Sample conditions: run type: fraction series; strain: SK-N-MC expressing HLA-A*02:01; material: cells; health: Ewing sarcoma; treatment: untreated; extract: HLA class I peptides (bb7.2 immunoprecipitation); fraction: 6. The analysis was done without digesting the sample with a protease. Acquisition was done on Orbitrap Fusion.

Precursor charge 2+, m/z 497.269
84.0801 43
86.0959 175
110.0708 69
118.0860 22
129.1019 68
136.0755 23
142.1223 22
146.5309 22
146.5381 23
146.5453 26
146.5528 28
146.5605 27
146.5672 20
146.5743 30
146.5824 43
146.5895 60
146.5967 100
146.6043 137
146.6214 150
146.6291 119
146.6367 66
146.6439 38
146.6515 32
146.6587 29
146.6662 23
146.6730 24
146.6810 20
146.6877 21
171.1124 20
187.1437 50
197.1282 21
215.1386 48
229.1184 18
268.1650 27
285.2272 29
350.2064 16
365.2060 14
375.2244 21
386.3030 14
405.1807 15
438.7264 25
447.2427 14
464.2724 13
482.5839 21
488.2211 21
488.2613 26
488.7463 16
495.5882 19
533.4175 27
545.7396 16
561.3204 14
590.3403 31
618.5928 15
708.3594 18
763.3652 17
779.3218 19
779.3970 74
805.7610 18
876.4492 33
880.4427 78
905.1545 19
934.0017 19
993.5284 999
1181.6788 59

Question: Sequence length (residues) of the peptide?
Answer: Peptide length = 9 residues.

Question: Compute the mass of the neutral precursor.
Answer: Take the m/z, subtract 1.00728, multiply what remains by 2, and you get 992.523 Da.

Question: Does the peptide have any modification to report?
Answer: The answer is yes: oxidation on M4.

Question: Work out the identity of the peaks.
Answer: 84.0801 -> immonium K-17; 86.0959 -> immonium L/I; 118.0860 -> y1; 187.1437 -> a2; 197.1282 -> b2-18; 215.1386 -> b2; 229.1184 -> y2-18; 268.1650 -> b3-18; 375.2244 -> y3; 405.1807 -> internal AM(+15.99)SV; 438.7264 -> b8^2+; 488.2613 -> precursor-18^2+; 561.3204 -> y5; 708.3594 -> y6; 779.3970 -> y7; 876.4492 -> b8; 880.4427 -> y8; 993.5284 -> precursor

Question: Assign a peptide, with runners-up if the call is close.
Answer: ITAM(+15.99)SVKEV - 0.99

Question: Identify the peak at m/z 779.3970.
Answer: m/z 779.3970 is due to y7, that is, the last 7 residues (AMSVKEV), charge 1+.